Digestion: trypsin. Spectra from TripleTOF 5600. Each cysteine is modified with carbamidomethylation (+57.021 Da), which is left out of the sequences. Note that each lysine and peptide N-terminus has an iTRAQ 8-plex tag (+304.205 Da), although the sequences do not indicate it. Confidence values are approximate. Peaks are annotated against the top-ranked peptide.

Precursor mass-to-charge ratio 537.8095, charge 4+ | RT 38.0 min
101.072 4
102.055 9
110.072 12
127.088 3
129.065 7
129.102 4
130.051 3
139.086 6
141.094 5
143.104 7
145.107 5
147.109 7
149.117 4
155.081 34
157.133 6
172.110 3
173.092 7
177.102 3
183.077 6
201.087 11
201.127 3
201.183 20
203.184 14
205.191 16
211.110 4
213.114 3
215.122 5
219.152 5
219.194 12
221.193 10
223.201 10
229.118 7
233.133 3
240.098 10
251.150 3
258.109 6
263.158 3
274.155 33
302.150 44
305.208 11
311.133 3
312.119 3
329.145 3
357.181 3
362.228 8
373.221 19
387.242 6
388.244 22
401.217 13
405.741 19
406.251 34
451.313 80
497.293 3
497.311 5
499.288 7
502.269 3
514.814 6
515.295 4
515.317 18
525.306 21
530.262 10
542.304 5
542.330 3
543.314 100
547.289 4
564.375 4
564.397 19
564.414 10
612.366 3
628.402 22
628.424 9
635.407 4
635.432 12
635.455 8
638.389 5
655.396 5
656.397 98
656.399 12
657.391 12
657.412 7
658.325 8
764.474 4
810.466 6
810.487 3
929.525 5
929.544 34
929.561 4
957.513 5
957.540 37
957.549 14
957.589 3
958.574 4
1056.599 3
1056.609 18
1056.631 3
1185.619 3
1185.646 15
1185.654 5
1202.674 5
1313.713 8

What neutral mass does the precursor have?
2147.209 Da, which is the difference m/z − 1.00728 multiplied by 4.

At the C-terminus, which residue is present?
K, lysine.

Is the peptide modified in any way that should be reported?
No, nothing to report.

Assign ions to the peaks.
[(101.072, "immonium Q"), (102.055, "immonium E"), (110.072, "immonium H"), (263.158, "b2-18^2+"), (302.150, "internal-PGF"), (311.133, "internal-EQA-18"), (329.145, "internal-EQA"), (401.217, "internal-PGFV"), (405.741, "b5^2+"), (406.251, "b1"), (451.313, "y1"), (515.317, "a2"), (525.306, "b2-18"), (530.262, "internal-PGFVE"), (543.314, "b2"), (564.397, "y2"), (628.402, "a3"), (635.432, "y3"), (638.389, "b3-18"), (656.399, "b3"), (764.474, "y4"), (810.487, "b5"), (929.544, "a6"), (957.549, "b6"), (1056.609, "b7"), (1185.654, "b8"), (1313.713, "b9")]

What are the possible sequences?
THLPGFVEQAEALK
Certainty: 0.99
Other candidates: none close

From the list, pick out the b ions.
b1, b2, b3, b5, b6, b7, b8 and b9.

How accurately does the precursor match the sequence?
Calculated m/z 537.8123 implies an error of -5.2 ppm.

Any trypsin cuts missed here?
There are none.

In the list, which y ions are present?
y1, y2, y3 and y4.